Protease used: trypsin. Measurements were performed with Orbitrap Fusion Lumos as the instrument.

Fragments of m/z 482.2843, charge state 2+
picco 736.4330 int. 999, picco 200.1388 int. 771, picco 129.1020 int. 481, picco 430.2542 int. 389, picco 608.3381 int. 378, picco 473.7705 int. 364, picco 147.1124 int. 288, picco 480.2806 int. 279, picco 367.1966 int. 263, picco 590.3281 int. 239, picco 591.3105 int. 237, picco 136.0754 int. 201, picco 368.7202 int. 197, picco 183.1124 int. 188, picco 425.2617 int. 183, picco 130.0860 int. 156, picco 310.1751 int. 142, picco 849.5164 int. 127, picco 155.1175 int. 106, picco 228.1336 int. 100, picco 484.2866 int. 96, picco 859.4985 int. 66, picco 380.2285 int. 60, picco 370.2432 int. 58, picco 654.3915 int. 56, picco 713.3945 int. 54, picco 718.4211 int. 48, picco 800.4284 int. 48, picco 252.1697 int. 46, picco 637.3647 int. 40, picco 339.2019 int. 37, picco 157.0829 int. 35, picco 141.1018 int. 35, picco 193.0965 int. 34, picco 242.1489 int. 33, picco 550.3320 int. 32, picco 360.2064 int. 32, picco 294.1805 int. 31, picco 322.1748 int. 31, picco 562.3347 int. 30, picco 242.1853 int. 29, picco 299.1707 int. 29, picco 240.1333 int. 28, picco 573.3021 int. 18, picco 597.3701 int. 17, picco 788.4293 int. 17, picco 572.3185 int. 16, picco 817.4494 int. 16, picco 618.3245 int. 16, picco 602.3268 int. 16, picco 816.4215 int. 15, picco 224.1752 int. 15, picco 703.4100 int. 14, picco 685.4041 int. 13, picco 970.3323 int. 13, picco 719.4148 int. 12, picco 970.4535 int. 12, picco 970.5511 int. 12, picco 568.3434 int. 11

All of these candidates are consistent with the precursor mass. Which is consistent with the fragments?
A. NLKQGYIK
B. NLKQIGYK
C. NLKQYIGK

Answer: B (NLKQIGYK). Number of matched b and y ions: 10 for A, 14 for B and 10 for C.

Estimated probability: 99%
Peaks accounted for:
129.1020,y1-H2O+
130.0860,y1-NH3+
136.0754,imm(Y)
147.1124,y1+
200.1388,a2+
228.1336,b2+
242.1489,QI internal
242.1853,LK internal
299.1707,QIG internal
310.1751,y2+
339.2019,b3-NH3+
360.2064,y6-NH3++
367.1966,y3+
368.7202,y6++
370.2432,LKQ internal
425.2617,y7++
473.7705,parent-NH3++
480.2806,y4+
484.2866,b4+
591.3105,y5-NH3+
597.3701,b5+
608.3381,y5+
637.3647,b6-NH3+
654.3915,b6+
736.4330,y6+
800.4284,b7-NH3+
817.4494,b7+
849.5164,y7+